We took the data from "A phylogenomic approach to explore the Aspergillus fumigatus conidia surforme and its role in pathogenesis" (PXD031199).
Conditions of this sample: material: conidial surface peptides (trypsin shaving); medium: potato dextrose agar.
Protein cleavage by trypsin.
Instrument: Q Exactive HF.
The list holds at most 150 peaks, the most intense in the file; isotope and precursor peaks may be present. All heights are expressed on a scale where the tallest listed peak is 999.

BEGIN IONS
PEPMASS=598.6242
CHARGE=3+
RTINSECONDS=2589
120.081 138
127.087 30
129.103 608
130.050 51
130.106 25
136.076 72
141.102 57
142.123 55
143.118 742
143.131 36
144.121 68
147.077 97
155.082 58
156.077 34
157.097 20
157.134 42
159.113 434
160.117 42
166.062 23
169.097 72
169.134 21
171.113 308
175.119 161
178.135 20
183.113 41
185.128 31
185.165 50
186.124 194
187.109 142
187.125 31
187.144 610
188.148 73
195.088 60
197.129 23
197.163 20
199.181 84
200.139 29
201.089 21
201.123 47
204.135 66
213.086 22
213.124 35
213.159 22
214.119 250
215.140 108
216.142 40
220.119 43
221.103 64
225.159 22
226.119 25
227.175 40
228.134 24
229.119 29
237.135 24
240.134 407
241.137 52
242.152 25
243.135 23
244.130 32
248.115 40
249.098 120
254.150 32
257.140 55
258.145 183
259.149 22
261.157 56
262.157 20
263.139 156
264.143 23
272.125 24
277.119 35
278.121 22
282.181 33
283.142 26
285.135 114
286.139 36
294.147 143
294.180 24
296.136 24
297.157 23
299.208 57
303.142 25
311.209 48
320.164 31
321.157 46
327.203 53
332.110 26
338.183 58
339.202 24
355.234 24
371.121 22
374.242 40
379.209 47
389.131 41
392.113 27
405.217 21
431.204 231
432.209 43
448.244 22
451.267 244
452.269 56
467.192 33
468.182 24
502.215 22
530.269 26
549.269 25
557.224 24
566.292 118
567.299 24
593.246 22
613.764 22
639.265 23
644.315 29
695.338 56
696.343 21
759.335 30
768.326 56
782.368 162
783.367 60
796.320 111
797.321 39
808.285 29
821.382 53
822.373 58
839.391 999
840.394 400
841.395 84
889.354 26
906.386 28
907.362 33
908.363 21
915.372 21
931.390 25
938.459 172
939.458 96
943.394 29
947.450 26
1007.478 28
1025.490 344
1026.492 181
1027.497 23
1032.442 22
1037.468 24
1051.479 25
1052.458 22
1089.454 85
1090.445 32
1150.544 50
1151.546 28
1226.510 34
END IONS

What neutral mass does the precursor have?
A neutral mass of 1792.851 Da follows from (m/z − 1.00728) × 3.

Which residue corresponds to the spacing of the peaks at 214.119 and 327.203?
Observed difference: 113.084. Matching residue: leucine or isoleucine (L/I). Residue mass: 113.084.

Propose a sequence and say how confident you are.
GGVLIQHGTGDDNVHFQ [0.99]

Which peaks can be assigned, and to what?
b3 214.119, y3 431.204, a3 186.124, y14-NH3(2+) 782.368, y2 294.147, imm. F 120.081, y1 147.077, y10 1089.454, a4 299.208, b4 327.203, y1-NH3 130.050, b12 1150.544, y3 13C 432.209, y2-NH3 277.119, y11 1226.510, a3 13C 187.125, y6 759.335, y5 644.315, b12 13C 1151.546, y4 530.269, y8 931.390, y9 1032.442, y11(2+) 613.764